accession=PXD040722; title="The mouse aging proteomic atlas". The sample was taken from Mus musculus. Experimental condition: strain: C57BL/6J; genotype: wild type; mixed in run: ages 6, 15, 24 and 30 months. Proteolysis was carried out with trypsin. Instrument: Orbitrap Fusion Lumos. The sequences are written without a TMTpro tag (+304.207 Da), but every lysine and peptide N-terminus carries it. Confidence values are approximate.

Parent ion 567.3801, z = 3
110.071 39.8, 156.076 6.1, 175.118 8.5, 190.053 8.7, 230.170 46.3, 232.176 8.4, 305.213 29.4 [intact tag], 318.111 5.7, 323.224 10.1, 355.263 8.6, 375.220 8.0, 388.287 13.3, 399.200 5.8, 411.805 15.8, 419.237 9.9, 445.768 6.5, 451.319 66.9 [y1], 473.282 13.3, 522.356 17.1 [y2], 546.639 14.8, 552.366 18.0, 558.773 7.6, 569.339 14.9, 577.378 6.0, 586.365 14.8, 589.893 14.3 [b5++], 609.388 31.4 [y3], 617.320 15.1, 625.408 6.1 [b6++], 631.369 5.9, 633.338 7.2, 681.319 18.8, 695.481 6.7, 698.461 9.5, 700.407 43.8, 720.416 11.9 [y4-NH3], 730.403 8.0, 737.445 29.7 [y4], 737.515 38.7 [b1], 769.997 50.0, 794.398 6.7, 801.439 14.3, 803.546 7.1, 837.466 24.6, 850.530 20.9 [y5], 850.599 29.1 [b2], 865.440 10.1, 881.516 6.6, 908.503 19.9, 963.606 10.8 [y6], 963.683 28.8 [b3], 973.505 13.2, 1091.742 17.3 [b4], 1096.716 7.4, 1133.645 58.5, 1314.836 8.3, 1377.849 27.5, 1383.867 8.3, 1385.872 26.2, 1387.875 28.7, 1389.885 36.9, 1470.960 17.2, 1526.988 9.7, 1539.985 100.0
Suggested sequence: KIIQSAK [very high, 99%]
Mods: only the fixed ones
Bonds covered: 6 of 6
Order taken from the database: none